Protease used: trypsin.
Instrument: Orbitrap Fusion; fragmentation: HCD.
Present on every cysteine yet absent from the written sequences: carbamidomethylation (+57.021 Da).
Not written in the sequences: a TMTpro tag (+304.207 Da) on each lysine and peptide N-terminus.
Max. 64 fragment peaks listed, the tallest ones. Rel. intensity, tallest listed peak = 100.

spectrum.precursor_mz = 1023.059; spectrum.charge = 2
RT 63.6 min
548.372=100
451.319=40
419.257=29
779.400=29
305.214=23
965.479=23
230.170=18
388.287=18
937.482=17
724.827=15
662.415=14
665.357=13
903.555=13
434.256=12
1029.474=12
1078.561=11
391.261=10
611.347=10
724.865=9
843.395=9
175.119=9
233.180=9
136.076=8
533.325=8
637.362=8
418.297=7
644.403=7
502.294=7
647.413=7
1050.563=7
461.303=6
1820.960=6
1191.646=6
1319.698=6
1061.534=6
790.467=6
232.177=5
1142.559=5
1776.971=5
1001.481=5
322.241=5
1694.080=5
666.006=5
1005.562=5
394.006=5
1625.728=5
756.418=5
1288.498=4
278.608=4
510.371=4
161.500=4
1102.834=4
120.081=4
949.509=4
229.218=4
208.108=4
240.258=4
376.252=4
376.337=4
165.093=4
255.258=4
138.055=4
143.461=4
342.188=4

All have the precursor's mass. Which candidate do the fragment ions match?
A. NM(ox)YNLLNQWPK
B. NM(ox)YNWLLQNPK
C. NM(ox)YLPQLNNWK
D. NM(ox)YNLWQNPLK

Choose B, NM(ox)YNWLLQNPK. For the b and y ions, the match counts are 4 for A, 9 for B, 2 for C and 5 for D.

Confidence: 99%
Peak assignments:
ion	m/z
y2	548.372
y1	451.319
b1	419.257
b4-CH4SO	779.400
intact tag	305.214
b5-CH4SO	965.479
y3	662.415
b3-CH4SO	665.357
y5	903.555
b5	1029.474
b6-CH4SO	1078.561
a1	391.261
b4	843.395
Imm-Y	136.076
y3-H2O	644.403
b2-CH4SO	502.294
b7-CH4SO	1191.646
b8-CH4SO	1319.698
y4	790.467
b6	1142.559
a5	1001.481